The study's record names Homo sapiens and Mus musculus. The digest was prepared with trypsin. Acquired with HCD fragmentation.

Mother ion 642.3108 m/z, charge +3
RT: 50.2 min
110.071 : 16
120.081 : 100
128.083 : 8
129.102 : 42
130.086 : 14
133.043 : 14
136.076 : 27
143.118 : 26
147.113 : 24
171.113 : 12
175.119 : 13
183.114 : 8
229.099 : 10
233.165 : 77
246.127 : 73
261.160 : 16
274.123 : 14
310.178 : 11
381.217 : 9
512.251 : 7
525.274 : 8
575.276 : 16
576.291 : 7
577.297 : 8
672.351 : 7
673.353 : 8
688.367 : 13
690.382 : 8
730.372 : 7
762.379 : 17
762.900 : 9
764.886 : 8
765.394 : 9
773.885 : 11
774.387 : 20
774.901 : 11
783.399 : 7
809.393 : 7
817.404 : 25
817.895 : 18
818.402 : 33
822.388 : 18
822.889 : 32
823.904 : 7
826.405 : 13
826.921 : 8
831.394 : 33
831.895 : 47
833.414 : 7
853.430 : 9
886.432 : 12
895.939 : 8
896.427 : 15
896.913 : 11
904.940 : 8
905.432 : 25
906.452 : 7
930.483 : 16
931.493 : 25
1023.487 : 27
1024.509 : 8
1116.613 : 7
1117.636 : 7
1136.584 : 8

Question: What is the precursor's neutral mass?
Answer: Neutral mass = 3 × (m/z − 1.00728) = 1923.911 Da.

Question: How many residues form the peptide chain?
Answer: The peptide is 16 residues long.

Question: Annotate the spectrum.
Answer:
| m/z | ion |
|---|---|
| 147.113 | y1 |
| 310.178 | y2 |
| 525.274 | y4 |
| 886.432 | y7 |
| 1023.487 | y8 |
| 512.251 | y8++ |
| 1136.584 | y9 |
| 762.379 | y13++ |
| 826.405 | y14++ |
| 274.123 | b2 |
| 129.102 | y1-H2O |
| 130.086 | y1-NH3 |
| 817.404 | y14-H2O++ |
| 817.895 | y14-NH3++ |
| 133.043 | a1 |
| 246.127 | a2 |
| 110.071 | Imm-H |
| 120.081 | Imm-F |
| 136.076 | Imm-Y |
| 818.402 | y14-NH3++ iso1 |

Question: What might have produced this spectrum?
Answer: C[Carbamidomethyl]LQSTQAIHDVFSQYK
Reliability: confident, 99%

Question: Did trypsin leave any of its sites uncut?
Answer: No.